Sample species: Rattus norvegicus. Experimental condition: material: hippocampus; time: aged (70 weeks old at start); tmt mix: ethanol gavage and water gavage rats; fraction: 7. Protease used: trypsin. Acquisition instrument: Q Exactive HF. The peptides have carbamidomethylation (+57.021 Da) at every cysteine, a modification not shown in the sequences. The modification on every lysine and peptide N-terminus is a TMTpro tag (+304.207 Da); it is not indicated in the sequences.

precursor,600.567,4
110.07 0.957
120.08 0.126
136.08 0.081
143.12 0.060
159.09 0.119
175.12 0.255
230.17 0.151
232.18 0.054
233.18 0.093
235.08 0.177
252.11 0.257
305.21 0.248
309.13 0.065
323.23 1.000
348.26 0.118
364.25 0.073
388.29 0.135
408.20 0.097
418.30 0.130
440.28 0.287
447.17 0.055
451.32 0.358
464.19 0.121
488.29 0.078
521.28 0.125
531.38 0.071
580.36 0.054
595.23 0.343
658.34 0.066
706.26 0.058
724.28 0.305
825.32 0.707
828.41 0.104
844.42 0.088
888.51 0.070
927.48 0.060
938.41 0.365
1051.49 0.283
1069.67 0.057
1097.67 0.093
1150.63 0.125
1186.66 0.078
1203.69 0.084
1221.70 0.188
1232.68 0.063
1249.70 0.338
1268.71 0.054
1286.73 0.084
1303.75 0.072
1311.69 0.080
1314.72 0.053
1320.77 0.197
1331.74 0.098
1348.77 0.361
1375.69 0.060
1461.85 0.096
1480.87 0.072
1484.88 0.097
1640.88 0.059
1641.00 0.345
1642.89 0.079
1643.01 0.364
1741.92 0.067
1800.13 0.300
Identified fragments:
175.12,y1 +R
464.19,y3 +CE
595.23,y4 +M
724.28,y5 +E
825.32,y6 +T
938.41,y7 +L
1051.49,y8 +L
1150.63,b8
1249.70,b9 +V
1348.77,b10 +V
1461.85,b11 +L
447.17,y3-NH3
706.26,y5-H2O
1232.68,b9-NH3
1331.74,b10-NH3
1221.70,a9
1320.77,a10
110.07,imm(H)
305.21,whole tag
Best match: NHGVLHTSVVLLTEMCER (prob. 0.99)
Elemental formula: C96[13C]7H172N28[15N]2O31S2
Calculated mass: 2398.2422 Da
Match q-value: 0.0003
Precursor neutral mass: 2398.239 Da
Residues whose order the peaks leave open: N1-S8, C16-E17